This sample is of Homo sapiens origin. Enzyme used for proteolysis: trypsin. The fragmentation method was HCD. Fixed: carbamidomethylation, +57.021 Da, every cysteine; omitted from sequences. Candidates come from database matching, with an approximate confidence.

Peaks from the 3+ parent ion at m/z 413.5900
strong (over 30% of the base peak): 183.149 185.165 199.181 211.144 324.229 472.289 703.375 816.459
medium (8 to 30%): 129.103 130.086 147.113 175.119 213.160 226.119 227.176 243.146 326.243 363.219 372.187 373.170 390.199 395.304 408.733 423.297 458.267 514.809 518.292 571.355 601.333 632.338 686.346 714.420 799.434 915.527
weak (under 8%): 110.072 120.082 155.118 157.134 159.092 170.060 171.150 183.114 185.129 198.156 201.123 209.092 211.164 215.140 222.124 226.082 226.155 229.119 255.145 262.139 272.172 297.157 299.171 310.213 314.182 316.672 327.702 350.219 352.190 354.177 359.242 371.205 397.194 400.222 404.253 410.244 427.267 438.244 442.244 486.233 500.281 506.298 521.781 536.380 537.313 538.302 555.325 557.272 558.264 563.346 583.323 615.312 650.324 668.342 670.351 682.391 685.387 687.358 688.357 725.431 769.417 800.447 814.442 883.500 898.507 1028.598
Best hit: PILVLANKQDK
Est. probability: 0.90
Other candidates: none
Calculated monoisotopic mass: 1237.7394 Da
Precursor error: +7.1 ppm
Source protein: ADP-ribosylation factor-like protein 13B (ARL13B, Q3SXY8)
Location: 124-134
Observed mass: 1237.748 Da
Order not shown by the fragments: none
Peaks accounted for: 147.113 (y1), 262.139 (y2), 390.199 (y3), 518.292 (y4), 632.338 (y5), 316.672 (y5^2+), 703.375 (y6), 352.190 (y6^2+), 816.459 (y7), 408.733 (y7^2+), 915.527 (y8), 458.267 (y8^2+), 514.809 (y9^2+), 571.355 (y10^2+), 211.144 (b2), 324.229 (b3), 423.297 (b4), 536.380 (b5), 129.103 (y1-H2O), 130.086 (y1-NH3), 372.187 (y3-H2O), 373.170 (y3-NH3), 500.281 (y4-H2O), 615.312 (y5-NH3), 686.346 (y6-NH3), 799.434 (y7-NH3), 400.222 (y7-NH3^2+), 898.507 (y8-NH3), 506.298 (y9-NH3^2+), 183.149 (a2), 395.304 (a4), 157.134 (internal LA-CO), 185.129 (internal LA), 185.165 (internal LV-CO), 199.181 (internal IL-CO), 213.160 (internal LV), 227.176 (internal IL), 243.146 (internal NK), 299.171 (internal LAN), 314.182 (internal ANK), 326.243 (internal ILV), 371.205 (internal NKQ), 427.267 (internal LANK), 442.244 (internal ANKQ), 486.233 (internal NKQD)